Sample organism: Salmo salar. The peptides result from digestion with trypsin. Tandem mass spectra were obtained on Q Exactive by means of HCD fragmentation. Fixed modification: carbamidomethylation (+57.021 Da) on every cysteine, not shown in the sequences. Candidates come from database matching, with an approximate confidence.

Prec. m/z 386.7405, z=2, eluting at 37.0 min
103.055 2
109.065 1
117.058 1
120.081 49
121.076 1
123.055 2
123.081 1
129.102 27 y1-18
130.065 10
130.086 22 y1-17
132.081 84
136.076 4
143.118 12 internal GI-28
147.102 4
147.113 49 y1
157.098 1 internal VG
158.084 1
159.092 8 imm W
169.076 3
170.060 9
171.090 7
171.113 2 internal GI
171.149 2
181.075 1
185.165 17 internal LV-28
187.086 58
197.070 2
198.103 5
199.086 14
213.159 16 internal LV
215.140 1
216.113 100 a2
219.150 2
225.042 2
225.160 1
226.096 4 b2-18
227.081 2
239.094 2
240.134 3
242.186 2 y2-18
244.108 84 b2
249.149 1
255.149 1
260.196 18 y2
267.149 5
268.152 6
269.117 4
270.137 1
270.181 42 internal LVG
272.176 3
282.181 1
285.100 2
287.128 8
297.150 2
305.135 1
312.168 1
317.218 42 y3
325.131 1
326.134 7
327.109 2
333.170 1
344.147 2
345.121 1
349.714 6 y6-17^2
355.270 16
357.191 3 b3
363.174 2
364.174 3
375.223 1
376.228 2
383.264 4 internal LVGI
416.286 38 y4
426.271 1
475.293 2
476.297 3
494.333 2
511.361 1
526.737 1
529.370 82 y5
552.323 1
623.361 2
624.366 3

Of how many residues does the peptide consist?
Peptide length = 7 residues.

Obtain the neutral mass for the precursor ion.
771.466 Da [(m/z − 1.00728) × 2].

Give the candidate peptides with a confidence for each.
GWLVGIK, probability 99%